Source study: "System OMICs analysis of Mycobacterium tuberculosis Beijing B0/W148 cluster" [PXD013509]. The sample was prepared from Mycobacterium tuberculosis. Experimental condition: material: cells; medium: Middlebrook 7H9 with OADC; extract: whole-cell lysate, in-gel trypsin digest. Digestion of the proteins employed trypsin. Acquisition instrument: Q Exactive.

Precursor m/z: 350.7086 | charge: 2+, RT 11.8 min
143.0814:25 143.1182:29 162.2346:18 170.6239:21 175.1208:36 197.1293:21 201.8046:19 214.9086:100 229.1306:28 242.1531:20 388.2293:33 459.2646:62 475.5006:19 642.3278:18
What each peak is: b(2) at 143.0814, y(1) at 175.1208, y(2)-17 at 229.1306, b(3) at 242.1531, y(4) at 388.2293, y(5) at 459.2646
Rank 1: AAVAAAAR
Certainty: fairly confident, 95%
Mods: none
Elemental formula: C29H53N11O9
Monoisotopic mass: 699.4028 Da
Matched intensity: 46%
Source protein: Probable cell division protein WhiA (whiA, P9WF45)
Measured neutral mass: 699.403 Da
Residues whose order the peaks leave open: none